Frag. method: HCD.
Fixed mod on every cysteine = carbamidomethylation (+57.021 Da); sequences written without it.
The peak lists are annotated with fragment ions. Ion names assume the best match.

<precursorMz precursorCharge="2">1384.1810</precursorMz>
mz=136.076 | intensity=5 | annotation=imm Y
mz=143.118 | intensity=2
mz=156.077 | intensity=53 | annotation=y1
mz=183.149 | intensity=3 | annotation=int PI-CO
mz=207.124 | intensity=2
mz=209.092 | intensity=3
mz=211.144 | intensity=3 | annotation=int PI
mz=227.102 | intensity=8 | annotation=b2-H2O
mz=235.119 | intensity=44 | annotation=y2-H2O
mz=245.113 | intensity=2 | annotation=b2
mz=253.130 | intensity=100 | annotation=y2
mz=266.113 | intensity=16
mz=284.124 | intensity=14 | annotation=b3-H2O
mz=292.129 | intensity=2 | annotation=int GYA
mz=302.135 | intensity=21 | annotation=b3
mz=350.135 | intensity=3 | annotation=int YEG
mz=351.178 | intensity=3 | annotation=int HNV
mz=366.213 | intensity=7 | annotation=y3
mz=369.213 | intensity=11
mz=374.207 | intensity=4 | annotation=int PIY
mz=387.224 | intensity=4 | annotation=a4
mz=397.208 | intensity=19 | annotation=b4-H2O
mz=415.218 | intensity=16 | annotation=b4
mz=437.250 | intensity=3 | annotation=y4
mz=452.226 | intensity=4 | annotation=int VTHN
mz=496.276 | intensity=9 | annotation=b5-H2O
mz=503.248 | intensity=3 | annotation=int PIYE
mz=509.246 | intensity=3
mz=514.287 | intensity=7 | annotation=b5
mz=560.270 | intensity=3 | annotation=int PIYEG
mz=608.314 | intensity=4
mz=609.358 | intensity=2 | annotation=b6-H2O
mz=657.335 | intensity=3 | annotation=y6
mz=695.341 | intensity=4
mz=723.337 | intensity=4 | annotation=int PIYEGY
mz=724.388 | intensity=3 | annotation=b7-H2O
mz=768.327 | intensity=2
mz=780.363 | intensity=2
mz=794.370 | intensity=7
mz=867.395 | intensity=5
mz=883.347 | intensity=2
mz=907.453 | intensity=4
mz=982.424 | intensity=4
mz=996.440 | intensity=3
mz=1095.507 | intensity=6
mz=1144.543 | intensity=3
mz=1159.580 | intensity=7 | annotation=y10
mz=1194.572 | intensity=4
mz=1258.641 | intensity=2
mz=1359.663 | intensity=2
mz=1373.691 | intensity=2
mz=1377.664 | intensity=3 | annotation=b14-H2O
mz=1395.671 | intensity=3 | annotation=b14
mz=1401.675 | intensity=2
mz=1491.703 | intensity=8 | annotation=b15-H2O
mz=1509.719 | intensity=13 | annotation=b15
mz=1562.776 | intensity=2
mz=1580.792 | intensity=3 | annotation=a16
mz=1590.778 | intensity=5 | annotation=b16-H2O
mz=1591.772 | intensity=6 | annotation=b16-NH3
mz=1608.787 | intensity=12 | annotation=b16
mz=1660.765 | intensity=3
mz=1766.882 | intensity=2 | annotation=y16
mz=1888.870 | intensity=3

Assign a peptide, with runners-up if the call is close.
1. [+42.0106]-TTGIVLDSGDGVTHNVPIYEGYALPH (99%)

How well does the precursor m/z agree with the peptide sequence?
Theory gives m/z 1384.1823; the error is then -0.9 ppm.

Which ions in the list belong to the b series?
b2, b3, b4, b5, b14, b15 and b16.

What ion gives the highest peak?
The identity of the m/z 253.130 peak is y2: the last 2 residues (PH), charge 1+.